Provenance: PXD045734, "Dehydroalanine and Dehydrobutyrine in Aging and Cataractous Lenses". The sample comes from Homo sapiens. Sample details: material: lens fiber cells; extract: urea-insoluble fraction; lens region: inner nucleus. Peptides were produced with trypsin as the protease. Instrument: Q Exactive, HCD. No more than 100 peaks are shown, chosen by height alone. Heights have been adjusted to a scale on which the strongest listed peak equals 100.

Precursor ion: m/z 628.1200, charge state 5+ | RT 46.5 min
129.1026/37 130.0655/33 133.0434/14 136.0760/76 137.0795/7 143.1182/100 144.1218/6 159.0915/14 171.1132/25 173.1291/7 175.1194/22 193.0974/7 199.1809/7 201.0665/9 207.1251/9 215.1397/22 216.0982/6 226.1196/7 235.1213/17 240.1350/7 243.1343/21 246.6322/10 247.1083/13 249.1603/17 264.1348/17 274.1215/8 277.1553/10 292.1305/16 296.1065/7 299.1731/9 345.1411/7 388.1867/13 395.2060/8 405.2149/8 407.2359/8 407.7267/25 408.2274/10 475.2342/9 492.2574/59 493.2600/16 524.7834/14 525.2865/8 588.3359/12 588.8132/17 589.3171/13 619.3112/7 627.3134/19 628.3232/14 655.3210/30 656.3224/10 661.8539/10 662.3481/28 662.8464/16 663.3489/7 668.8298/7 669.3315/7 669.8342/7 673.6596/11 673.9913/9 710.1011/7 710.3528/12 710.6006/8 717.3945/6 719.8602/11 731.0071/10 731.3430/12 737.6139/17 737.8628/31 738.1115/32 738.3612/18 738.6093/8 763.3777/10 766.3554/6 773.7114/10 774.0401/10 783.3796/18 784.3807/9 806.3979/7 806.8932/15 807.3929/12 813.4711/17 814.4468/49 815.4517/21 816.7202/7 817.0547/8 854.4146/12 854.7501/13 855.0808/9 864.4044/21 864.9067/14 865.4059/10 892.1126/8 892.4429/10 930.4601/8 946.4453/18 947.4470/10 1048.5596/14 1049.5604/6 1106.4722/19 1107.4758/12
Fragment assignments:
| m/z | ion |
|---|---|
| 175.1194 | y1 +R |
| 717.3945 | y6 |
| 814.4468 | y7 +P |
| 407.7267 | y7++ |
| 1048.5596 | y9 +PH |
| 524.7834 | y9++ |
| 588.8132 | y11++ +GA |
| 662.3481 | y12++ +F |
| 719.8602 | y13++ +D |
| 763.3777 | y14++ +S |
| 806.8932 | y15++ +S |
| 864.4044 | y16++ +D |
| 619.3112 | y17+++ +K |
| 673.6596 | y18+++ +Y |
| 731.0071 | y20+++ +GD |
| 773.7114 | y21+++ +K |
| 816.7202 | y22+++ +E |
| 854.4146 | y23+++ +L |
| 892.1126 | y24+++ +L |
| 171.1132 | b2 +GL |
| 299.1731 | b3 +Q |
| 143.1182 | a2 |
| 207.1251 | PH-CO internal |
| 215.1397 | LE-CO internal |
| 216.0982 | QS internal |
| 226.1196 | GAP internal |
| 235.1213 | PH internal |
| 243.1343 | LE internal |
| 249.1603 | YL-CO internal |
| 264.1348 | QY-CO internal |
| 277.1553 | YL internal |
| 292.1305 | QY internal |
| 405.2149 | LQY internal |
| 136.0760 | imm. Y |
| 137.0795 | imm. Y iso1 |
| 144.1218 | a2 iso1 |
| 408.2274 | y7++ iso1 |
| 525.2865 | y9++ iso1 |
| 589.3171 | y11++ iso1 |
| 662.8464 | y12++ iso1 |
| 663.3489 | y12++ iso2 |
| 673.9913 | y18+++ iso1 |
| 731.3430 | y20+++ iso1 |
| 774.0401 | y21+++ iso1 |
| 807.3929 | y15++ iso1 |
| 815.4517 | y7 iso1 |
| 817.0547 | y22+++ iso1 |
| 854.7501 | y23+++ iso1 |
| 855.0808 | y23+++ iso2 |
| 864.9067 | y16++ iso1 |
| 865.4059 | y16++ iso2 |
| 892.4429 | y24+++ iso1 |
| 1049.5604 | y9 iso1 |
Top candidate: GLQYLLEKGDYKDSSDFGAPHPQ(deam)VQSVR as its M+1 isotope (0.90)
PTMs: deamidation on Q23
Molecular formula: C139H211N37O46
Monoisotopic mass: 3134.5309 Da
Share of listed intensity explained: 56%
Cleavages seen: 19 of 27
Precursor neutral mass: 3135.564 Da (M+1 peak)